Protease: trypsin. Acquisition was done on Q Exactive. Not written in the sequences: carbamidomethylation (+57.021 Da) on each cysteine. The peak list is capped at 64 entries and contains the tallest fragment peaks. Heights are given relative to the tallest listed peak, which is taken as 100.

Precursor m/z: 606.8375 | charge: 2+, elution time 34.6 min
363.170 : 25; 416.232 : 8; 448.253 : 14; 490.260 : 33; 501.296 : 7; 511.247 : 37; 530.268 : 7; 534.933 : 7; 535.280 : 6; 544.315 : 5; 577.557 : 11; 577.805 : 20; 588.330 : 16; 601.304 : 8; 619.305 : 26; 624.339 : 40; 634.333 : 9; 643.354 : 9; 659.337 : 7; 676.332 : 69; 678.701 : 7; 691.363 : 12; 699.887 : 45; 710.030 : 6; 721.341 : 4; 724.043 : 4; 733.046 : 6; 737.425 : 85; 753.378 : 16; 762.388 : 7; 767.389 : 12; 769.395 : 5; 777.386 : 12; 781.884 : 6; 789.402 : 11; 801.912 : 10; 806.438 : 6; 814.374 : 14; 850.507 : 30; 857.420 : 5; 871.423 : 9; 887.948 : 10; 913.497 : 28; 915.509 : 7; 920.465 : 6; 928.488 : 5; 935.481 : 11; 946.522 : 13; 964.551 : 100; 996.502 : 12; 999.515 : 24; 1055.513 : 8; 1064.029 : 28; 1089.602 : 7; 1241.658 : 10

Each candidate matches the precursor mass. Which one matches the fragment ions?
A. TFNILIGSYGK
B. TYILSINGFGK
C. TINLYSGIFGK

Answer: A
Per candidate, the matched b and y ions number 5 for A, 0 for B and 0 for C.

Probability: 99%
Peaks accounted for:
363.170	b3
624.339	y6
737.425	y7
850.507	y8
964.551	y9